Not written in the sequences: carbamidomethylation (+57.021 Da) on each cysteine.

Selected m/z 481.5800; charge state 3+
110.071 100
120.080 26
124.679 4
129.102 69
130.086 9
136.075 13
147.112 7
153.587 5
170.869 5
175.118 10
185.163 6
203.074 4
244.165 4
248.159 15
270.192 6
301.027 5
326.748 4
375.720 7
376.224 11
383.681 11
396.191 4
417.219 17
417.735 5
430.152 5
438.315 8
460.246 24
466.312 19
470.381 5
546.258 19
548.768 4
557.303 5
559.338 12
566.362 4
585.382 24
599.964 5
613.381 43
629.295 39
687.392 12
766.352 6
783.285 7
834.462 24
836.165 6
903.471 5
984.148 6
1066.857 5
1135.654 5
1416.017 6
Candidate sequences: {"RIPVFHM[Oxidation]EAGNR": 0.99}
PTMs: oxidation on M7; Theoretical neutral mass: 1441.7249 Da; Precursor mass error: -4.6 ppm; Explained intensity: 54%; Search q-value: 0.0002; Protein match: UDP-N-acetylglucosamine 2-epimerase (NITMOv2_3487, A0A0K2GG94); Residues: 112-123; Species: Nitrospira moscoviensis; Measured neutral mass: 1441.718 Da; Residues whose order the peaks leave open: R1-I2, P3-V4, A9-N11
What each peak is:
175.118	y1
417.219	y4
546.258	y5
270.192	b2
466.312	b4
613.381	b5
375.720	b6^2
629.295	y6-64
766.352	y7-64
438.315	a4
585.382	a5
460.246	parent-64^3
110.071	imm(H)
120.080	imm(F)

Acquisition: Sample organism: Nitrospira moscoviensis. Recorded for this sample: run type: fraction series; strain: M-1; genome: NZ_CP011801.1; material: cells; medium: NOB mineral salts medium with nitrite; setting: membrane bioreactor, steady state; extract: soluble protein fraction, high pH reversed-phase fractionated; fraction: high pH fraction 6. Cleaved with trypsin. MS used: Q Exactive.